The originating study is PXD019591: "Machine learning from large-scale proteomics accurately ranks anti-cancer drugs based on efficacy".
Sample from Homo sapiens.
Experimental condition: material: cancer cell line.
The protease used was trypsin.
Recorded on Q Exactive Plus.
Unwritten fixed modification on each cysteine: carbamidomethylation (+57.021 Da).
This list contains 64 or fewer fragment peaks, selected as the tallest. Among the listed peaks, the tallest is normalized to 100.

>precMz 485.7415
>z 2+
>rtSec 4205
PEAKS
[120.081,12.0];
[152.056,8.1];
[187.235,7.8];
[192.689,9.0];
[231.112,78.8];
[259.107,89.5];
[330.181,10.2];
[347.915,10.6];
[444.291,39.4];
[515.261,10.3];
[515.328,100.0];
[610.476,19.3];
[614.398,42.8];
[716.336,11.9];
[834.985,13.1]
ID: [Acetyl]-S[Phospho]FVAGVIR
Confidence in the match: 90%
Could also be: none found
Precursor error: -0.0 ppm
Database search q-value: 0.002
From protein: DNA mismatch repair protein Mlh1 (MLH1, P40692)
Protein positions: 2-9
Measured neutral mass: 969.468 Da
Assigned peaks: 120.081 Imm-F, 259.107 b2-98, 444.291 y4, 515.328 y5, 614.398 y6